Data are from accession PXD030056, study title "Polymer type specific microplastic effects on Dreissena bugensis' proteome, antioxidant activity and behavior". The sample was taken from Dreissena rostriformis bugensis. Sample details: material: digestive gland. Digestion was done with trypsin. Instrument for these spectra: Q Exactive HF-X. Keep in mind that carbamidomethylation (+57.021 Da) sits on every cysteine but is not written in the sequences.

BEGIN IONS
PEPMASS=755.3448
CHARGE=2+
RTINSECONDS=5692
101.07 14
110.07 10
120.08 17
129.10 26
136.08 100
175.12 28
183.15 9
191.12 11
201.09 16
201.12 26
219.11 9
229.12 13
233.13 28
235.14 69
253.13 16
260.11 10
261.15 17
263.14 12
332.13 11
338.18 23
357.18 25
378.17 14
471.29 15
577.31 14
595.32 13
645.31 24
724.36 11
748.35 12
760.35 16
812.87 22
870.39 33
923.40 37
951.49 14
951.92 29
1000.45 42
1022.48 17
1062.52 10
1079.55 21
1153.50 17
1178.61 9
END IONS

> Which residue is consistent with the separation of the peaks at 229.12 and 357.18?
The gap is 128.06, which matches glutamine (Q), residue mass 128.06.

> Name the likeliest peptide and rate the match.
DLQMVYDNPVCR - very strong

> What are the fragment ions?
immonium Y 136.08; y7 923.40; y1 175.12; a2 201.12; b3 357.18; y5 645.31; y8 1022.48; y9 1153.50; immonium Q 101.07; int. VYD 378.17; b2 229.12

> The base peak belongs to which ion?
Ion immonium Y is the peak at m/z 136.08: the immonium ion of tyrosine.

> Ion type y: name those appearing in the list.
y1, y5, y7, y8 and y9.

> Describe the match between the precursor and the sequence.
The mass error is -0.1 ppm, as the calculated m/z is 755.3449.

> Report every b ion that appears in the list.
b2 and b3.